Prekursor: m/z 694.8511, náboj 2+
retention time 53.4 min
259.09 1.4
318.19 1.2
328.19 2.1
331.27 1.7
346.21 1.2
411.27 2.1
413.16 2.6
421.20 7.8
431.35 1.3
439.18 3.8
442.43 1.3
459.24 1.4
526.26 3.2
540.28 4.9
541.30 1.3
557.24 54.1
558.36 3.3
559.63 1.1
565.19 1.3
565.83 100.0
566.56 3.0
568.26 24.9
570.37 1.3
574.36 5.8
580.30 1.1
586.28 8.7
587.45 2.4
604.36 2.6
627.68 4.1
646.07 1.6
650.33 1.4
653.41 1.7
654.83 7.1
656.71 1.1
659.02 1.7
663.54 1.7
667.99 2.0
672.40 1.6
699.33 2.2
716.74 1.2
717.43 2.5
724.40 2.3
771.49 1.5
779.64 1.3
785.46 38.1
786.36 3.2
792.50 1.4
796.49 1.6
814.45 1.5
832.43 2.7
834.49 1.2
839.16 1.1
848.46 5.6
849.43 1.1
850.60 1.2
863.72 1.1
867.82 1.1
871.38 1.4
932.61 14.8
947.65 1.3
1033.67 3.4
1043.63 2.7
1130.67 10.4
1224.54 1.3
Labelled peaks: 557.24 -> y5+ | 785.46 -> y7+ | 932.61 -> y8+ | 1033.67 -> y9+ | 1130.67 -> y10+ | 565.83 -> y10++ | 604.36 -> b5+ | 717.43 -> b6+ | 832.43 -> b7+ | 540.28 -> y5-NH3+ | 439.18 -> b4-H2O+ | 586.28 -> b5-H2O+ | 699.33 -> b6-H2O+ | 328.19 -> a3+ | 541.30 -> y5-NH3+ isotope | 558.36 -> y5+ isotope | 587.45 -> b5-H2O+ isotope | 786.36 -> y7+ isotope
Assignment: EEPTFIDPEAIK, 99%
Monoisotopic mass: 1387.6871 Da
Bonds covered: 6 of 11
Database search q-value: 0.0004
Taxon: Rattus norvegicus
Neutral mass: 1387.688 Da

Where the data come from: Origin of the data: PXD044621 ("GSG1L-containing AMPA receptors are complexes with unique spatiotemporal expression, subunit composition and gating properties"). This one is from Rattus norvegicus. The study characterises AMPA receptor complexes containing the auxiliary subunit GSG1L in rat brain. GSG1L-containing complexes were affinity purified from solubilized brain membranes of wild-type rats with three anti-GSG1L antibodies, with GSG1L knockout brain as negative control, and co-purified proteins were quantified by LC-MS/MS. Recorded for this sample: material: brain membranes; extract: affinity purified protein complexes, in-gel tryptic digest. The peptides come from proteins digested with trypsin. Instrument = LTQ Orbitrap Elite. The fragment scans are low resolution (about ±0.5 m/z).